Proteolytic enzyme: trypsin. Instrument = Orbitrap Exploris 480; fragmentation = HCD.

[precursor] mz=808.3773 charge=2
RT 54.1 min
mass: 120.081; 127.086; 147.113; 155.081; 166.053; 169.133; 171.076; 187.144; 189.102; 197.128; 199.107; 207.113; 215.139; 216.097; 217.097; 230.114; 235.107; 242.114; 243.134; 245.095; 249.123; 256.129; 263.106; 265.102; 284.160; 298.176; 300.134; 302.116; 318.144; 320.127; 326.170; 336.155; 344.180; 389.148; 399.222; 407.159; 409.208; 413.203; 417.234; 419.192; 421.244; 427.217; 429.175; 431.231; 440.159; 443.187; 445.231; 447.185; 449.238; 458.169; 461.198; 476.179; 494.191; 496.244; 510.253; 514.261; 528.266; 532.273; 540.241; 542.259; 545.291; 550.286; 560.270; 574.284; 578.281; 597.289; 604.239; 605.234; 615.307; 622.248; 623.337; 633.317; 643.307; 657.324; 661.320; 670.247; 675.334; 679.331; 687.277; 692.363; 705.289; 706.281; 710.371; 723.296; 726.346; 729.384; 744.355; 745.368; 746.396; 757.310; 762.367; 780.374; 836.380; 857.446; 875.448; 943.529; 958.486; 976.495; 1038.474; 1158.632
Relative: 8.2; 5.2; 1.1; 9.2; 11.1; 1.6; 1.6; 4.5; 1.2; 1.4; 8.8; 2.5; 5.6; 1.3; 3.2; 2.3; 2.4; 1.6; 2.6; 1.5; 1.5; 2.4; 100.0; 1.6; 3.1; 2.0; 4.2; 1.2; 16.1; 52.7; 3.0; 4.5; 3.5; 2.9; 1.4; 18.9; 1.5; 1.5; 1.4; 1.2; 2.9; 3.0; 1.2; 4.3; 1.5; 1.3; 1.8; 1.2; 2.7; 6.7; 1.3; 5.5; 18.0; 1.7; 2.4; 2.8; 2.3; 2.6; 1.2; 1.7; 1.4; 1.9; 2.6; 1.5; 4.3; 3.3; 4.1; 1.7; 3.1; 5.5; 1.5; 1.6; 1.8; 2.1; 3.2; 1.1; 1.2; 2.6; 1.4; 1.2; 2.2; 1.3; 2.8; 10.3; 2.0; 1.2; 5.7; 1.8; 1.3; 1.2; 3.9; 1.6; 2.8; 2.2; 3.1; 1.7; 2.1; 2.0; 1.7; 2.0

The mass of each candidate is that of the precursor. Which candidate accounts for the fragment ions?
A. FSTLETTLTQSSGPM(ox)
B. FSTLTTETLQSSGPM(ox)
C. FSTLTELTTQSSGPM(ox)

(A)
A count of matched b and y ions gives 15 for A, 12 for B and 12 for C.

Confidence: secure
Interpreted peaks:
- imm. F, 120.081
- int(GP-CO), 127.086
- int(GP), 155.081
- y(1), 166.053
- int(TL-CO), 187.144
- int(TL-H2O), 197.128
- y(2)-CH4SO, 199.107
- a(2), 207.113
- int(TL), 215.139
- int(QS), 216.097
- b(2)-H2O, 217.097
- int(TQ), 230.114
- b(2), 235.107
- int(SGP), 242.114
- int(LE), 243.134
- y(2)-H2O, 245.095
- y(3)-CH4SO, 256.129
- y(2), 263.106
- y(3)-H2O, 302.116
- b(3)-H2O, 318.144
- y(3), 320.127
- int(TLE-H2O), 326.170
- b(3), 336.155
- int(TLE), 344.180
- y(4)-H2O, 389.148
- y(4), 407.159
- int(TTLT), 417.234
- a(4), 421.244
- b(4)-H2O, 431.231
- int(TLET), 445.231
- b(4), 449.238
- y(5)-H2O, 476.179
- y(5), 494.191
- a(5), 550.286
- b(5)-H2O, 560.270
- b(5), 578.281
- y(6)-H2O, 604.239
- y(6), 622.248
- b(6)-H2O, 661.320
- b(6), 679.331
- y(7)-H2O, 705.289
- y(7), 723.296
- b(7)-H2O, 762.367
- b(7), 780.374
- y(8), 836.380
- b(8)-H2O, 875.448
- b(9)-H2O, 976.495
- y(10), 1038.474